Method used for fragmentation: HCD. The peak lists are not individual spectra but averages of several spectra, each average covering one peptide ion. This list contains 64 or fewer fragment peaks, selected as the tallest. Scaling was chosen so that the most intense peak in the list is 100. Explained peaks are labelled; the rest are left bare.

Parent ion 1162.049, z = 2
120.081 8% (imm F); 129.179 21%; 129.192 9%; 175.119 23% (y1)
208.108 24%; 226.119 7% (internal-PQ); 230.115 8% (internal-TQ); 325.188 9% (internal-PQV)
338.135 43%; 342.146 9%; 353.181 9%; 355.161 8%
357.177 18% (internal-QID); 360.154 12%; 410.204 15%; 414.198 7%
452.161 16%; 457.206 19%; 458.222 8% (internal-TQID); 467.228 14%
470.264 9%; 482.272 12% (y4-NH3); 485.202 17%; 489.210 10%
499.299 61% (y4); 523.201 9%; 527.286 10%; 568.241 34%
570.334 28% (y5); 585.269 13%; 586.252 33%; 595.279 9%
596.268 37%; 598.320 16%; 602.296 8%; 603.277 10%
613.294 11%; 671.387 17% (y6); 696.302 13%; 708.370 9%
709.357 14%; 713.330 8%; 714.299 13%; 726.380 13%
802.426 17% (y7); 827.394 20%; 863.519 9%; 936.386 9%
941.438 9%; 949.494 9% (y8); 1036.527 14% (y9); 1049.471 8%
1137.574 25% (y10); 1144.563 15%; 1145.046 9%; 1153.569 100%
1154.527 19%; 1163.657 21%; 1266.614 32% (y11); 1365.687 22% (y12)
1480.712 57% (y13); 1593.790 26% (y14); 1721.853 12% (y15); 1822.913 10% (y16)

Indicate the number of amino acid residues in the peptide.
Residues: 20.

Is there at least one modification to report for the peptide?
Yes, specifically cyclisation to pyroglutamate on Q1 and oxidation on P2.

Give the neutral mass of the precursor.
Neutral mass: 2322.083 Da; formula: (m/z − 1.00728) × 2.

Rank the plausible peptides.
Q(pyro)P(ox)EFTQIDVETSFMTAPQVR
ID confidence: 0.95

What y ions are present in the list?
y1, y4, y5, y6, y7, y8, y9, y10, y11, y12, y13, y14, y15 and y16.

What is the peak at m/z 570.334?
m/z 570.334 = y5; the last 5 residues (APQVR), charge 1+.

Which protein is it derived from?
Aspartate--tRNA ligase (aspS, P21889), residues 226 to 245.